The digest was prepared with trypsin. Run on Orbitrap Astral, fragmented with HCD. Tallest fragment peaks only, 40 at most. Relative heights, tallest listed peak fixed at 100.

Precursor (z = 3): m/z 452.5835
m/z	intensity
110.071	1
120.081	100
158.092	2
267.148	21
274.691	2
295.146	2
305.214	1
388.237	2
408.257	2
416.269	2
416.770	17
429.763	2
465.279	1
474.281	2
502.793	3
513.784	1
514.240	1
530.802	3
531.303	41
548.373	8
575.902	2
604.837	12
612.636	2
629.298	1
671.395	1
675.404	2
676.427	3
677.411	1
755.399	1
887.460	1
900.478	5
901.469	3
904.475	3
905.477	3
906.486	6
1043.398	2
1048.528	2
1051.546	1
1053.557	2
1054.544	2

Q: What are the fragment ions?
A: 548.373 y2 +PK[+304.2071]; 274.691 y2++; 676.427 y4 +GA; 416.770 y5++ +R; 474.281 y6++ +D; 502.793 y7++ +G; 531.303 y8++ +G; 604.837 y9++ +F; 295.146 b2 +FF; 408.257 y5-NH3++; 465.279 y6-H2O++; 267.148 a2; 120.081 F immonium; 305.214 intact tag

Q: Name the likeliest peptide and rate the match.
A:
  FFGGDRGAPK[+304.2071] 0.99

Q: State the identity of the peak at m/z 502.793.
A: Ion y7++ is the peak at m/z 502.793: the last 7 residues (GDRGAPK), charge 2+.